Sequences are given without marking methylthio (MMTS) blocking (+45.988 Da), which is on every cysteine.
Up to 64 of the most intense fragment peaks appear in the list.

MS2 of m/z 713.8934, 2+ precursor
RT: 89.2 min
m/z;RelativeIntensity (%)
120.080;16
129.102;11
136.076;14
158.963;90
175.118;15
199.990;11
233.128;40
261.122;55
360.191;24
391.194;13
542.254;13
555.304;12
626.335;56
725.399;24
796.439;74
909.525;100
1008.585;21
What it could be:
- ASPYVIAVASHGVR, 99%
Elemental formula: C64H103N19O18
Monoisotopic mass: 1425.7728 Da
Precursor error: -0.4 ppm
Matched intensity: 74%
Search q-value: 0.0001
Protein: General amino acid permease AGP1 (AGP1, P25376)
Position in protein: 389-402
Measured neutral mass: 1425.772 Da
Order not fixed by the main ion series: A1-Y4, S10-V13
Fragment matches: y1 175.118 | y5 555.304 | y6 626.335 | y7 725.399 | y8 796.439 | y9 909.525 | y10 1008.585 | internal PY-CO 233.128 | internal PY 261.122 | internal PYV 360.191 | Imm-Y 136.076

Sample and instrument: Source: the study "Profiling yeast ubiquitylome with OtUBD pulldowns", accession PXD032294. Source species: Saccharomyces cerevisiae. Experimental condition: material: whole cell lysate, affinity pulldown eluate; medium: YPD; time: mid-exponential phase. Proteolysis: trypsin. Acquisition was done on Q Exactive.